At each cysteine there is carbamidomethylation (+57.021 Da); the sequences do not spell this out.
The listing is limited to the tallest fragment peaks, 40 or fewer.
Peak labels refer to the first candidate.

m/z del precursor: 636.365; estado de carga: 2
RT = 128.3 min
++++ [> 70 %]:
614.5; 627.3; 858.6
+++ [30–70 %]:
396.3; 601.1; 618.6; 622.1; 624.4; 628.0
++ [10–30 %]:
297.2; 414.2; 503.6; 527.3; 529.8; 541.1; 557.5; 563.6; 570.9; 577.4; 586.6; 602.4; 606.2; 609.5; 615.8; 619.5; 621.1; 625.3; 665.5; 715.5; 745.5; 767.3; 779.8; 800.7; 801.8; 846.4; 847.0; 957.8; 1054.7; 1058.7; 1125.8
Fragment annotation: 297.2 -> b(3)-H2O, 396.3 -> b(4)-H2O, 414.2 -> b(4), 527.3 -> b(5), 529.8 -> y(10)++, 586.6 -> y(11)++, 624.4 -> b(6)-H2O, 627.3 -> precursor-H2O++, 745.5 -> y(7), 858.6 -> y(8), 957.8 -> y(9), 1054.7 -> b(10), 1058.7 -> y(10), 1125.8 -> b(11)
Peptide candidates:
1. (carb)-GITVIDADIIAK (0.70)
2. none of these (0.30)

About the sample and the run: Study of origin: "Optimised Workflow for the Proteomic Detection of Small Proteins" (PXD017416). The sample originates from Bacillus subtilis subsp. subtilis str. 168. Conditions of this sample: strain: 168 trp+; material: cells; extract: Lys-C digest; method: LTQ Orbitrap Elite, CID. Fragmentation used: CID. The fragment scans are low resolution (about ±0.5 m/z).